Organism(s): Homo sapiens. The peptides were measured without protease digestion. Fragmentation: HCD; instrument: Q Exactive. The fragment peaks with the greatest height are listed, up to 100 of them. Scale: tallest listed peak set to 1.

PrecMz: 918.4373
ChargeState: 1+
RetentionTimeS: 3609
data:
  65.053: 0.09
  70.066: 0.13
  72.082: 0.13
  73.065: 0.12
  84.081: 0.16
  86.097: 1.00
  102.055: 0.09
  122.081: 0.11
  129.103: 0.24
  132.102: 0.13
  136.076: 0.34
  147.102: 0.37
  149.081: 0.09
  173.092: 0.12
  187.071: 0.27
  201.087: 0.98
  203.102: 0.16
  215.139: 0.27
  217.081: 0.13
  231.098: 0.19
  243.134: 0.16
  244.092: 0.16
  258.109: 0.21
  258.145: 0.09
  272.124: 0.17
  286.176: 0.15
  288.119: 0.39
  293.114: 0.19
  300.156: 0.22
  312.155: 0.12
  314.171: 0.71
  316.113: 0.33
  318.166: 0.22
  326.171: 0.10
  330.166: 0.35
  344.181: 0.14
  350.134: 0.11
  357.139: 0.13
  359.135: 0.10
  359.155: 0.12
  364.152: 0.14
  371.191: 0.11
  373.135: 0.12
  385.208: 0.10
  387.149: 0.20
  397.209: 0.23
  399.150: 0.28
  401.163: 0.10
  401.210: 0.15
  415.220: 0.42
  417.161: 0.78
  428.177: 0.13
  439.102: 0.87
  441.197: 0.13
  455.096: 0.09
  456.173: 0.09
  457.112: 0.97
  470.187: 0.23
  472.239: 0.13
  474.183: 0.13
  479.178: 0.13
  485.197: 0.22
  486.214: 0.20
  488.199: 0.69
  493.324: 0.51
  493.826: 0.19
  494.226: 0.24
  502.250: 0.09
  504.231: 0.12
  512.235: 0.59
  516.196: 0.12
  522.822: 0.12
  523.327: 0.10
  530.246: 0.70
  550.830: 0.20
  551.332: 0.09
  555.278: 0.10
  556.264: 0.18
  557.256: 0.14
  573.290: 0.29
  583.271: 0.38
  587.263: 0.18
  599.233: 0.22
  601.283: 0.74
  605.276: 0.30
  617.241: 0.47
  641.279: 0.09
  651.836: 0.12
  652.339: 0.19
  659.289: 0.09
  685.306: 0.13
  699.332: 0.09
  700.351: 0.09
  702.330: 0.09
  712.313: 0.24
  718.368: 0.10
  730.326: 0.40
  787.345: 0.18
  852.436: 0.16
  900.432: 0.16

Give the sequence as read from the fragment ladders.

The precursor ion (m/z 918.4373, charge 1+) has a neutral mass of 917.430 Da.

y ladder from the C-terminus, baseline water + proton = 19.018:
y1 132.102: +113.084 = L/I
y? 318.166: +186.064 = tentatively W, or A + D, or E + G, order unknown
y? 504.231: +186.065 = tentatively W, or A + D, or E + G, order unknown
y? 605.276: +101.045 = T
y? 718.368: +113.092 = L/I
From the final y ion to the whole peptide (MH+): 200.07 = tentatively A + E, or C + P, order unknown

From the N-terminus, the b series, with one proton (1.007) as its origin:
b2 201.087: +200.080 = tentatively A + E, or C + P, order unknown
b3 314.171: +113.084 = L/I
b4 415.220: +101.049 = T
b5 530.246: +115.026 = D
b6 601.283: +71.037 = A
b7 730.326: +129.043 = E
b8 787.345: +57.019 = G
How far from the last b ion to MH+ minus water? 113.08 = L/I

Sequence with mass gaps: [gap 200.080]LTDAEGL. Read L as L or I.

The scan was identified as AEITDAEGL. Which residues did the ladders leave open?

AE weighs 200.080, for the gap of 200.080.
Whole peptide: calculated 917.434 Da, measured 917.430.

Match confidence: 90%
Matched peaks:
  132.102 y1
  318.166 y3
  504.231 y5
  605.276 y6
  718.368 y7
  201.087 b2
  314.171 b3
  415.220 b4
  530.246 b5
  601.283 b6
  730.326 b7
  787.345 b8
  300.156 y3-H2O
  371.191 y4-H2O
  587.263 y6-H2O
  700.351 y7-H2O
  397.209 b4-H2O
  512.235 b5-H2O
  583.271 b6-H2O
  712.313 b7-H2O
  173.092 a2
  286.176 a3
  502.250 a5
  573.290 a6
  702.330 a7
  900.432 p-H2O
  258.109 internal AEG
  288.119 internal TDA
  312.155 internal ITD-H2O
  316.113 internal DAE
  326.171 internal EIT-H2O
  330.166 internal ITD
  344.181 internal EIT
  373.135 internal DAEG
  417.161 internal TDAE
  86.097 immonium L/I
  102.055 immonium E